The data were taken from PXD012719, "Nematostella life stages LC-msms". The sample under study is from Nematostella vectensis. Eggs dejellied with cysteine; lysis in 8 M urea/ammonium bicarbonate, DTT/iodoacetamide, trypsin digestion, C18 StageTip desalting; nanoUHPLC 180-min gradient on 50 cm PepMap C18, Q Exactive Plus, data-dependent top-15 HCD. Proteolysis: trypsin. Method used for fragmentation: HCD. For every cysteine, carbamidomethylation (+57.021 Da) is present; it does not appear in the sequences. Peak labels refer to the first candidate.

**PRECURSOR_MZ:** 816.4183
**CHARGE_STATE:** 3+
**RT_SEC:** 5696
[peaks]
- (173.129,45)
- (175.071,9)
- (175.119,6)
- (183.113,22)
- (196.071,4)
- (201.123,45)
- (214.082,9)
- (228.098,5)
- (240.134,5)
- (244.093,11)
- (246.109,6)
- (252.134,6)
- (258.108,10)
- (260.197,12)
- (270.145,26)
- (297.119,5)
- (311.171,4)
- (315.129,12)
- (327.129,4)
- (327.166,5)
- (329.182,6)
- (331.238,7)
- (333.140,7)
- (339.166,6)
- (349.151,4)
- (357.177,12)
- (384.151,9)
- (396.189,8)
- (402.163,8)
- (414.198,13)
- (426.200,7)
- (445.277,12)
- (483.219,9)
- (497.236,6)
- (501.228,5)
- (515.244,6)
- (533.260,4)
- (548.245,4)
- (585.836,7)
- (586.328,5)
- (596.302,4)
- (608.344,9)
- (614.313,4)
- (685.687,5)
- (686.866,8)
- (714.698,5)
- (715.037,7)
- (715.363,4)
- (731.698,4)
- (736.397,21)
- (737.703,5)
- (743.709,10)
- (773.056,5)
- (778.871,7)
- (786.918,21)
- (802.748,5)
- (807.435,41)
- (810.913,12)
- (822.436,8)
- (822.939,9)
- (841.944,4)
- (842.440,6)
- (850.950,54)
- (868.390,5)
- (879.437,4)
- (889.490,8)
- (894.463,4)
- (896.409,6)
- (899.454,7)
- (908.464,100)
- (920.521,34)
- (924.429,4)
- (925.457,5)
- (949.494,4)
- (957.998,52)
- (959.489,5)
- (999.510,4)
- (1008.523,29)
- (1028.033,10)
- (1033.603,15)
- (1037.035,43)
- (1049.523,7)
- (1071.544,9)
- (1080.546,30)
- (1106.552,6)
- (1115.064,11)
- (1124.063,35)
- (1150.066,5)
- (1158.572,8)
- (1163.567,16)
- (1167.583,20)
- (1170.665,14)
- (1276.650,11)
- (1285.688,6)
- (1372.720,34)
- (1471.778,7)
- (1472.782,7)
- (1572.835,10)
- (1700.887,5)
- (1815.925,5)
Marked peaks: 260.197 is y2+ +IK, 331.238 is y3+ +A, 445.277 is y4+ +N, 608.344 is y5+ +Y, 736.397 is y6+ +Q, 807.435 is y7+ +A, 920.521 is y8+ +L, 1033.603 is y9+ +L, 1170.665 is y10+ +H, 585.836 is y10++, 1285.688 is y11+ +D, 1372.720 is y12+ +S, 686.866 is y12++, 1471.778 is y13+ +V, 1572.835 is y14+ +T, 786.918 is y14++, 822.436 is y15++ +A, 1700.887 is y16+ +G, 850.950 is y16++, 1815.925 is y17+ +D, 908.464 is y17++, 957.998 is y18++ +V, 1008.523 is y19++ +T, 1037.035 is y20++ +G, 1080.546 is y21++ +S, 1124.063 is y22++ +S, 1167.583 is y23++ +S, 201.123 is b2+ +LS, 533.260 is b6+, 841.944 is y16-H2O++, 842.440 is y16-NH3++, 899.454 is y17-H2O++, 949.494 is y18-NH3++, 999.510 is y19-H2O++, 1028.033 is y20-H2O++, 1071.544 is y21-H2O++, 1115.064 is y22-H2O++, 1158.572 is y23-H2O++, 183.113 is b2-H2O+, 270.145 is b3-H2O+, 357.177 is b4-H2O+, 414.198 is b5-H2O+, 515.244 is b6-H2O+, 614.313 is b7-H2O+, 173.129 is a2+, 175.071 is SS internal, 228.098 is SGT-H2O internal, 244.093 is DGA internal, 246.109 is SGT internal, 329.182 is GATV internal, 333.140 is SSGT internal, 349.151 is YNA internal, 822.939 is y15++ iso1, 1472.782 is y13+ iso1
Assignment: LSSSGTVDGATVSDHLLAQYNAIK
Confidence: confident, 99%
Close rivals: n/a
Mods: none; Chemical formula: C105H171N29O38; Theoretical neutral mass: 2446.2340 Da; Error: -0.4 ppm; Intensity explained: 76%; Bond coverage: 22 of 23; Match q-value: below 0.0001; Protein: COP9 signalosome complex subunit 6 (NEMVEDRAFT_v1g122914, A7SLN0); Taxon: Nematostella vectensis; Observed mass: 2446.233 Da